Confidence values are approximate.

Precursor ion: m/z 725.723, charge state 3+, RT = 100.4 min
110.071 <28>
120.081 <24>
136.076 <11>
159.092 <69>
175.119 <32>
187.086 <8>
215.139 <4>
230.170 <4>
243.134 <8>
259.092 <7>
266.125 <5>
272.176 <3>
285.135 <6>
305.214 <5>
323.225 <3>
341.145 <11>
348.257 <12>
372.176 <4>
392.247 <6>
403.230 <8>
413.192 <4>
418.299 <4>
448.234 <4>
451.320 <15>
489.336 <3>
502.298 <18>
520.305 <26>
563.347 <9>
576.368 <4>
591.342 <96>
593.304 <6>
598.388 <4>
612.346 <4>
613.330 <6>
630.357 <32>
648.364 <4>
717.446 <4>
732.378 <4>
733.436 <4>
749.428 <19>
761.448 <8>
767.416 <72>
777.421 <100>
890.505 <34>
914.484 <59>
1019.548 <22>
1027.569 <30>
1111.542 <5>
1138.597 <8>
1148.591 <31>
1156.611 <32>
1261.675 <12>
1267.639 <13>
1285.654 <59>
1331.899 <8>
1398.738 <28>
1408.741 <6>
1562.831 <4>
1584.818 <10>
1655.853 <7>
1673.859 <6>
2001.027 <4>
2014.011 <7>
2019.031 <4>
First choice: [+304.2071]-SQAWIEELFHQVLDR (99%)
Mods: a TMTpro tag on the N-terminus | Chemical formula: C93[13C]7H152N24[15N]2O28 | Calculated mass: 2174.1445 Da | Share of listed intensity explained: 87% | Precursor neutral mass: 2174.147 Da | Stretches of unproven order: L13-D14
What each peak is: 110.07 = imm. H, 120.08 = imm. F, 159.09 = imm. W, 175.12 = y1, 215.14 = internal IE-CO, 243.13 = internal IE, 259.09 = internal EE, 266.13 = internal HQ, 285.14 = internal FH, 305.21 = intact tag, 372.18 = internal IEE, 392.25 = b1, 403.23 = y3, 413.19 = internal FHQ, 502.30 = y4, 520.31 = b2, 563.35 = a3, 591.34 = b3, 612.35 = y5-H2O, 613.33 = y5-NH3, 630.36 = y5, 749.43 = a4, 767.42 = y6, 777.42 = b4, 890.51 = b5, 914.48 = y7, 1019.55 = b6, 1027.57 = y8, 1138.60 = y9-H2O, 1148.59 = b7, 1156.61 = y9, 1261.68 = b8, 1267.64 = y10-H2O, 1285.65 = y10, 1398.74 = y11, 1408.74 = b9, 1584.82 = y12, 1655.85 = y13, 1673.86 = b11, 2001.03 = b14

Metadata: The sample derives from Rattus norvegicus. Experimental condition: material: hippocampus; time: aged (70 weeks old at start); tmt mix: ethanol gavage and water gavage rats; fraction: 11. Protein digestion was performed with trypsin. Spectra were acquired on Q Exactive HF.